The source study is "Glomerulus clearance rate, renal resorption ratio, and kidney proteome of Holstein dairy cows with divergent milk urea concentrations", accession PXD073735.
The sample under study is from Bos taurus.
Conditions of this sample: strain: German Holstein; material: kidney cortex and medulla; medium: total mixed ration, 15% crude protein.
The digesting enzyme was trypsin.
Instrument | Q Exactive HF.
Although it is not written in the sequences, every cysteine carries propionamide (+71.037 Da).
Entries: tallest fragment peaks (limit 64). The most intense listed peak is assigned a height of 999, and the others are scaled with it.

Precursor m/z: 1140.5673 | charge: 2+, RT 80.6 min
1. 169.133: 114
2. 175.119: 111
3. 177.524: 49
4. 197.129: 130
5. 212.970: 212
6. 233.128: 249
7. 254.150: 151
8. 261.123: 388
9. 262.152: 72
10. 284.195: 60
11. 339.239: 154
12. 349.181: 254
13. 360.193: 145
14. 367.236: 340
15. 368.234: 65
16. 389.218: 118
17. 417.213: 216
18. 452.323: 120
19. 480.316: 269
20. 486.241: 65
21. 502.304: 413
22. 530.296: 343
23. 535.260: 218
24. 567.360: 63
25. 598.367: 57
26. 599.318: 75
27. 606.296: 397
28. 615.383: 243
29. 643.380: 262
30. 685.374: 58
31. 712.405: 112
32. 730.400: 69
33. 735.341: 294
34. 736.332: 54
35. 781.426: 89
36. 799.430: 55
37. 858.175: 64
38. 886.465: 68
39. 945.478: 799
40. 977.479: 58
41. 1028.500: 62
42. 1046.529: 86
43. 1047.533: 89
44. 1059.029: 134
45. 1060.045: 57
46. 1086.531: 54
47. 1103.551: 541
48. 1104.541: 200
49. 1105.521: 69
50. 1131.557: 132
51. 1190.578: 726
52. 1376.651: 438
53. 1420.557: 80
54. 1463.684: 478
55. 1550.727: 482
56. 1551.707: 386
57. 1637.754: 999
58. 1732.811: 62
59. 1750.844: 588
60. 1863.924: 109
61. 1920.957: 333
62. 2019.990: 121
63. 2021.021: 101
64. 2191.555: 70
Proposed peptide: YPVGLLSSSWSGTPIEAWSSR
ID confidence: 0.99
Modifications: none | Elemental formula: C104H154N26O32 | Theoretical neutral mass: 2279.1222 Da | Mass error: -1.0 ppm | Precursor neutral mass: 2279.120 Da
Ion assignments: {"y15": 1637.754, "y8": 945.478, "y11": 1190.578, "y16": 1750.844, "y10": 1103.551, "y14": 1550.727, "y13": 1463.684, "y12": 1376.651, "a5": 502.304, "y5": 606.296, "b2": 261.123, "b5": 530.296, "int(PVGL)": 367.236, "y18": 1920.957, "y6": 735.341, "int(PVGLL)": 480.316, "b6": 643.380, "y3": 349.181, "a2": 233.128, "a6": 615.383, "y4": 535.260, "b4": 417.213, "int(PVG)": 254.150, "b3": 360.193, "y20++": 1059.029, "prec-H2O++": 1131.557, "int(PV)": 197.129, "y19": 2019.990, "a4": 389.218, "int(PV-CO)": 169.133, "b7-H2O": 712.405, "y1": 175.119, "y17": 1863.924, "y9 isotope": 1047.533, "y9": 1046.529, "y2": 262.152, "b7": 730.400, "b9-H2O": 886.465, "y16-H2O": 1732.811, "y9-H2O": 1028.500, "int(GLL)": 284.195, "b8-H2O": 799.430, "y10-NH3": 1086.531}